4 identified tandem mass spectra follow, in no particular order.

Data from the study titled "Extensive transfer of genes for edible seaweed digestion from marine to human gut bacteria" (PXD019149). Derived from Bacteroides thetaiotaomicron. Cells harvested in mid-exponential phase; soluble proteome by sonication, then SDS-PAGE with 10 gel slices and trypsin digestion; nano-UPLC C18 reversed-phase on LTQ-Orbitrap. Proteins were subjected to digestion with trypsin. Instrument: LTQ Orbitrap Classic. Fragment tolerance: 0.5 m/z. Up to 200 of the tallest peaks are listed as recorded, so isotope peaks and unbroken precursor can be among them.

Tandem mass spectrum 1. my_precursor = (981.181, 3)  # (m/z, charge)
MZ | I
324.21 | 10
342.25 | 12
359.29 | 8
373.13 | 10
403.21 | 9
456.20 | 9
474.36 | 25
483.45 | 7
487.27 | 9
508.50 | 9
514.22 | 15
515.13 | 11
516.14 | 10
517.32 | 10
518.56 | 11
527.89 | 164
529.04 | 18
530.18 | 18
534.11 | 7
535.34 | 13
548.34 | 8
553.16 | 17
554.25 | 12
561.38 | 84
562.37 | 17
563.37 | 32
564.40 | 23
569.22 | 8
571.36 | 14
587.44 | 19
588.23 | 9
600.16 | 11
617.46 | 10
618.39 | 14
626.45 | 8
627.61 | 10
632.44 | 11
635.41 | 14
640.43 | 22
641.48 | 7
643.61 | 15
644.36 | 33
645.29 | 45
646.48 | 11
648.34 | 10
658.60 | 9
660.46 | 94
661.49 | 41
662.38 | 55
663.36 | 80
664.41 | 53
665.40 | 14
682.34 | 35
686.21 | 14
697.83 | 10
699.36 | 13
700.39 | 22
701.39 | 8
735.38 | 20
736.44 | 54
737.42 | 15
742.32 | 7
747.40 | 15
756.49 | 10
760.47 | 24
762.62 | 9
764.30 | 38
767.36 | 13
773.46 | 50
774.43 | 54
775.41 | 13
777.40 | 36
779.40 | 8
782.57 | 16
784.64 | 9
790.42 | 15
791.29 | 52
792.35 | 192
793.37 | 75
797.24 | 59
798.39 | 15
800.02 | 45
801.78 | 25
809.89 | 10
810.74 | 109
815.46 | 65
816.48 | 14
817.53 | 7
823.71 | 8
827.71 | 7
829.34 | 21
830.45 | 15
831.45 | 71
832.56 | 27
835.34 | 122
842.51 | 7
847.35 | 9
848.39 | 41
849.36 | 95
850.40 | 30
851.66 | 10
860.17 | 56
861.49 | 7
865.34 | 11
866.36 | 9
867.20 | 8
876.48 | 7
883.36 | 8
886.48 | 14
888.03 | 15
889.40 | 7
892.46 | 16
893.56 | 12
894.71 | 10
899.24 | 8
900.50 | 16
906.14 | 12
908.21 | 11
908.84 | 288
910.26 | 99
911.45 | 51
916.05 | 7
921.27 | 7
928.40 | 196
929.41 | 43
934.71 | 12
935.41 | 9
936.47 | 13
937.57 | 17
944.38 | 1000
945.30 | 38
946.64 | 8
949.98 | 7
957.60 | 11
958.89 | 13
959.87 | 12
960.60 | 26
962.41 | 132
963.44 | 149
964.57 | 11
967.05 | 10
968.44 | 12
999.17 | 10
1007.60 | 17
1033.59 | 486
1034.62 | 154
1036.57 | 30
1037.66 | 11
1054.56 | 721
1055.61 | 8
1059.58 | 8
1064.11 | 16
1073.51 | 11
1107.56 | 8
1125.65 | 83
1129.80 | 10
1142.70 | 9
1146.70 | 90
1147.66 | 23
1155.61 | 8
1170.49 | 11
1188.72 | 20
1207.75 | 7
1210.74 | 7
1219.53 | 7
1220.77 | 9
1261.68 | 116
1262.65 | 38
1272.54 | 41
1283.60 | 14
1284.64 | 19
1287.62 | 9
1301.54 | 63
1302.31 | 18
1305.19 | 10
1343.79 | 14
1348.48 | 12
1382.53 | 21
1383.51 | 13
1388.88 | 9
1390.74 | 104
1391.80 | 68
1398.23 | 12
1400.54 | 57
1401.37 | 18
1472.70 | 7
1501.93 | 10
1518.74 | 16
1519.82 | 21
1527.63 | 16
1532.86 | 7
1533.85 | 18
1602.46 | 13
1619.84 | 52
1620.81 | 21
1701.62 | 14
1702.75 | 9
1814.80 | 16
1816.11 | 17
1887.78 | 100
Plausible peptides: {"TGVGGGVMGVLPGQFGIAAFAPPLDGAGNSVK": "90%"}
Species: Bacteroides thetaiotaomicron
Annotated peaks:
mz,ion
527.89,y11 2+
563.37,y12 2+
797.24,b10-H2O
798.39,b10-H2O M+1
800.02,b18 2+
815.46,b10
816.48,b10 M+1
835.34,b19 2+
908.84,b20 2+
910.26,b11-H2O
911.45,b11-H2O M+1
928.40,b11
929.41,b11 M+1
944.38,b21 2+
1036.57,y11-H2O
1037.66,y11-H2O M+1
1054.56,y11
1055.61,y11 M+1
1125.65,y12
1146.70,b25-H2O 2+
1272.54,y13
1887.78,b21

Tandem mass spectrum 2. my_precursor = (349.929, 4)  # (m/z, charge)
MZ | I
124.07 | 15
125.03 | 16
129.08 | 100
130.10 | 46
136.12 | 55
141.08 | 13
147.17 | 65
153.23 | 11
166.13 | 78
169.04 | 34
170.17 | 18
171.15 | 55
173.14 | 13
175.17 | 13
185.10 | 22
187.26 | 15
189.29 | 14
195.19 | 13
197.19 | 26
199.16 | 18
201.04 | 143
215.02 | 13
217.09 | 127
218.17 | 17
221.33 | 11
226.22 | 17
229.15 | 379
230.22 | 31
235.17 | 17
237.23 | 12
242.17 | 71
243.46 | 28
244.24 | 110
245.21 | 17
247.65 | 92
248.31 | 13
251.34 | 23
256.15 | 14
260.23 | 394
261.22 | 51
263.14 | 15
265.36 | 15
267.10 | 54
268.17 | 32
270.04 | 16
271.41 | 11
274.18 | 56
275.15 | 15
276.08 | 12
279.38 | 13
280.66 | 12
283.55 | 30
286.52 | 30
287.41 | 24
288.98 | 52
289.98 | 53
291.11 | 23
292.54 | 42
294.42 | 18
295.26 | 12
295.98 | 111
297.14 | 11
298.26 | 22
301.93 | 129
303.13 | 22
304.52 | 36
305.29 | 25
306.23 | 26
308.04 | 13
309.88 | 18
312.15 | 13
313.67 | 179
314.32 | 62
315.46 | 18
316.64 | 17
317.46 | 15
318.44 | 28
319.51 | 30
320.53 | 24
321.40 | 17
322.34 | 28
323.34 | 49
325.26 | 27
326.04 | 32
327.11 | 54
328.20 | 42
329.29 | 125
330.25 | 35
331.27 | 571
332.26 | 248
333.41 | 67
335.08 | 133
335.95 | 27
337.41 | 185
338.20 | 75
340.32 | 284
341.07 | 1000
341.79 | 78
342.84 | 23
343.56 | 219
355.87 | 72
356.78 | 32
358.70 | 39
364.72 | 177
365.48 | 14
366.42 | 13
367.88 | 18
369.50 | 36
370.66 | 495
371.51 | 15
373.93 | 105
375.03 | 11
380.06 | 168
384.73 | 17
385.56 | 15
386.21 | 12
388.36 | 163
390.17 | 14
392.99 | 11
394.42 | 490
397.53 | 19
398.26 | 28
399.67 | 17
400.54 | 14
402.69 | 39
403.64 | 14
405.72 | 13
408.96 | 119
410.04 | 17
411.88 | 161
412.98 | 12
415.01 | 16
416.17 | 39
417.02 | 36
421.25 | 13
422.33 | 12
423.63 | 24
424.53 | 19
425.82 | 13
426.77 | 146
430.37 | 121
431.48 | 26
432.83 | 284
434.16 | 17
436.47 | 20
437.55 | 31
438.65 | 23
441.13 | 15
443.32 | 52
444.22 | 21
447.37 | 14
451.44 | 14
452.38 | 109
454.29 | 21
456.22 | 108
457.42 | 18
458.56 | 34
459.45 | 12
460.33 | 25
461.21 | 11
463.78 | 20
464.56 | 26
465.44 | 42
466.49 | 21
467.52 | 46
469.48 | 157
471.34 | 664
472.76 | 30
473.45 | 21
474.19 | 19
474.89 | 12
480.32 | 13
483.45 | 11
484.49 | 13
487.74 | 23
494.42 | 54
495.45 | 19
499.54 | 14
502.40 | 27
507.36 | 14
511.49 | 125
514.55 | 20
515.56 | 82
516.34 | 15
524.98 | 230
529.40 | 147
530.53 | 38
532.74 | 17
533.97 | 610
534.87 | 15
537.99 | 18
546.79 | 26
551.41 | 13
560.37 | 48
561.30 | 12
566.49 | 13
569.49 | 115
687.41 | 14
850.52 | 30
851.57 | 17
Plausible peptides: {"TDDKKEGEYAIK": "99%"}
Annotated peaks:
mz,ion
129.08,y1-H2O
136.12,imm. Y
147.17,y1
217.09,b2
247.65,y4 2+
260.23,y2
331.27,y3
341.07,y6 2+
380.06,b10 3+
394.42,y10 3+
432.83,y11 3+
452.38,b8 2+
469.48,y8 2+
494.42,y4
495.45,y4 M+1
569.49,b10 2+

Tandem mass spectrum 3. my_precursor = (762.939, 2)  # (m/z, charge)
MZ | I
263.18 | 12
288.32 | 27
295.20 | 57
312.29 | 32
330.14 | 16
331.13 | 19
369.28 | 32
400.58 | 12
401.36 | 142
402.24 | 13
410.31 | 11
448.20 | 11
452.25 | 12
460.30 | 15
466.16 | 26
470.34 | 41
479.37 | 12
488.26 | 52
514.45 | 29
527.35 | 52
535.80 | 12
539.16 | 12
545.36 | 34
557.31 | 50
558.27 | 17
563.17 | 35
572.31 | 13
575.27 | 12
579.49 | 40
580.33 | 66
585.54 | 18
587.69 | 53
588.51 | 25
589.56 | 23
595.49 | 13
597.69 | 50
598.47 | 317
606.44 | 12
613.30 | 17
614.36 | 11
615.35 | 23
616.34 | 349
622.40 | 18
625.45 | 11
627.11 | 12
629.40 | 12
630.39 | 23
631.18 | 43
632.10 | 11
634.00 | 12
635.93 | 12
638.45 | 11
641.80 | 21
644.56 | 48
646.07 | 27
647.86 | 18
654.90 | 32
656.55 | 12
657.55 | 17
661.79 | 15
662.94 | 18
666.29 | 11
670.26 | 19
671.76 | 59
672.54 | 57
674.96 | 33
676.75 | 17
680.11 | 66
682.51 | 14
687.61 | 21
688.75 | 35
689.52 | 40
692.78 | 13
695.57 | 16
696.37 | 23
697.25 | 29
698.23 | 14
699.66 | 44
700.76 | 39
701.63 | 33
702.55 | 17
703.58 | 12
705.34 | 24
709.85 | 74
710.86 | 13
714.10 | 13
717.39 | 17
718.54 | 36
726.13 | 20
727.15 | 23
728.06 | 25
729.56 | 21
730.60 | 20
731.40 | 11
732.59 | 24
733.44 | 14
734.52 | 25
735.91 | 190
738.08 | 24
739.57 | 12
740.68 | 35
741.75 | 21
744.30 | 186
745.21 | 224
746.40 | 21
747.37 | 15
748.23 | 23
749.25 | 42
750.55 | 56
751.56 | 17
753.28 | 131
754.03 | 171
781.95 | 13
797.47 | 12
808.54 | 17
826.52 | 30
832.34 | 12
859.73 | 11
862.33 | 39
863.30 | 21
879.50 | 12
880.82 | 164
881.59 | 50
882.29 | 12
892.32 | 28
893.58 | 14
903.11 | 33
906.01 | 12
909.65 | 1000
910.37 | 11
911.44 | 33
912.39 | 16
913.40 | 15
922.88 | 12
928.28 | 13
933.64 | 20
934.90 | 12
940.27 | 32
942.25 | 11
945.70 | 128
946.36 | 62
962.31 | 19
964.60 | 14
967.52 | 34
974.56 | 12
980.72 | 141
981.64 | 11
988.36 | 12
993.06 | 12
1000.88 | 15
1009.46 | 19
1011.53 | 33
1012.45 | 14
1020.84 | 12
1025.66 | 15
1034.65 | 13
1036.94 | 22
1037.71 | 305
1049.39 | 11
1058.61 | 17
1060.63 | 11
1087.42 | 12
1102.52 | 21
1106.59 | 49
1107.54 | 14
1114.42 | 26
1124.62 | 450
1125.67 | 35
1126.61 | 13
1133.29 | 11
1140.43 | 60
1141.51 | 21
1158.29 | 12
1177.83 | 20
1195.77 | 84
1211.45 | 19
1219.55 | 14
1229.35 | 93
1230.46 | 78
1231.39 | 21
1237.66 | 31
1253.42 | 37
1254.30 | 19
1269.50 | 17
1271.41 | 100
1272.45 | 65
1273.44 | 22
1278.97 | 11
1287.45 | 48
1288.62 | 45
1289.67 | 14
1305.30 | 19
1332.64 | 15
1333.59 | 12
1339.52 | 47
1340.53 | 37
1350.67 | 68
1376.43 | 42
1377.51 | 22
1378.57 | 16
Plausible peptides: {"DTIASGAPINAILLR": "99%"}
Annotated peaks:
mz,ion
288.32,y2
312.29,b3-H2O
401.36,y3
402.24,y3 M+1
470.34,b5-H2O
488.26,b5
514.45,y4
527.35,b6-H2O
545.36,b6
598.47,y12 2+
616.34,b7
754.03,precursor-H2O 2+
826.52,b9
909.65,y8
980.72,y9
981.64,y9 M+1
1011.53,b11
1012.45,b11 M+1
1037.71,y10
1106.59,b12-H2O
1107.54,b12-H2O M+1
1124.62,b12 or y11
1195.77,y12
1237.66,b13

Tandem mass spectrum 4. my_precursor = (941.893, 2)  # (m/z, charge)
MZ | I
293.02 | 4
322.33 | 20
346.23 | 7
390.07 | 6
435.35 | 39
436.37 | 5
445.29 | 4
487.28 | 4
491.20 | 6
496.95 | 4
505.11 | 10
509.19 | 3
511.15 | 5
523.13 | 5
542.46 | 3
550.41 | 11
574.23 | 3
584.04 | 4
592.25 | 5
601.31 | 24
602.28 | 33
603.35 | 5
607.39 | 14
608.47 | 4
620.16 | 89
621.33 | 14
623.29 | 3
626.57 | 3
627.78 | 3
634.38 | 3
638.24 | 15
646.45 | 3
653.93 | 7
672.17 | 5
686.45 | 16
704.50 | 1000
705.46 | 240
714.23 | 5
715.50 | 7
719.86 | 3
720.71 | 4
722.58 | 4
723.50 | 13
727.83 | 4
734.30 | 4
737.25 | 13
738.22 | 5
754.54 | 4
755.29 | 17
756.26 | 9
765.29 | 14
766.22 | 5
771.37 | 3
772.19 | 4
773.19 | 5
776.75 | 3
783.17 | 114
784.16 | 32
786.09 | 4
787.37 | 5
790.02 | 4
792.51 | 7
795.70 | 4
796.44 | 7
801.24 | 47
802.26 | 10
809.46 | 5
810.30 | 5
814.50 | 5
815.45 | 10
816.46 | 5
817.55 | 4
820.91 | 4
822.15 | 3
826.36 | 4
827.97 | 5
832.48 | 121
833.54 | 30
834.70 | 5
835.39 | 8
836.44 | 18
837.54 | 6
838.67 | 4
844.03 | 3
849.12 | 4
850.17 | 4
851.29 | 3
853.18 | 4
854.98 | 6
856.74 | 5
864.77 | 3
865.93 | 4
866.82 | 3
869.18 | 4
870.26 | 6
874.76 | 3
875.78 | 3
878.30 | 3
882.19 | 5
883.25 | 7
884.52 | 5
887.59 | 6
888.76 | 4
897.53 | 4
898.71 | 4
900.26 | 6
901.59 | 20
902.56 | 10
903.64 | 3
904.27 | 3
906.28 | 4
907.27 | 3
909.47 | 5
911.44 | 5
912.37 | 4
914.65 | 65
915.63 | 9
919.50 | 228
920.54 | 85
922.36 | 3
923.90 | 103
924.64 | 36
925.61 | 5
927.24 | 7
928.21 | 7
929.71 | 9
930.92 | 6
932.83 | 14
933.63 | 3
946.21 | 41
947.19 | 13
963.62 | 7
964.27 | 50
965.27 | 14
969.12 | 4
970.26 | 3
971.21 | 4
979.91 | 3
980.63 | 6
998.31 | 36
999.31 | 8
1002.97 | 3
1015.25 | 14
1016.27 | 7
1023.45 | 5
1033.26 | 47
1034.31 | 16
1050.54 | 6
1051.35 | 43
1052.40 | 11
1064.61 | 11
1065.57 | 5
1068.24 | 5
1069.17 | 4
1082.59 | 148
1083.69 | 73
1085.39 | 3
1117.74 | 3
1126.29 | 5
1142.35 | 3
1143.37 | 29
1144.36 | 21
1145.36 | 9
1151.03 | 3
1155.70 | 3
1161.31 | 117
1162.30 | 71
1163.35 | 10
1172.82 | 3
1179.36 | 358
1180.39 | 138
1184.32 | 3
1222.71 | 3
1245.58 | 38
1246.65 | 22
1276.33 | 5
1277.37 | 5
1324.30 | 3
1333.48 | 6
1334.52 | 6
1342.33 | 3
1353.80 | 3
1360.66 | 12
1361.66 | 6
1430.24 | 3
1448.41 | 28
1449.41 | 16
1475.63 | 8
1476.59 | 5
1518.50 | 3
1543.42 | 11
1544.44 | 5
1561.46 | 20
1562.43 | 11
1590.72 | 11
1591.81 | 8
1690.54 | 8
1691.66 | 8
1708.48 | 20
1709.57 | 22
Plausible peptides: {"EYDDDYYSQPGDLFR": "99%"}
Annotated peaks:
mz,ion
322.33,y2
435.35,y3
436.37,y3 M+1
620.16,b5-H2O
621.33,b5-H2O M+1
704.50,y6
705.46,y6 M+1
783.17,b6-H2O
784.16,b6-H2O M+1
801.24,b6
802.26,b6 M+1
832.48,y7
833.54,y7 M+1
919.50,y8
920.54,y8 M+1
946.21,b7-H2O
947.19,b7-H2O M+1
964.27,b7
965.27,b7 M+1
1033.26,b8-H2O
1034.31,b8-H2O M+1
1051.35,b8
1052.40,b8 M+1
1082.59,y9
1083.69,y9 M+1
1161.31,b9-H2O
1162.30,b9-H2O M+1
1179.36,b9
1180.39,b9 M+1
1245.58,y10
1246.65,y10 M+1
1448.41,b12
1449.41,b12 M+1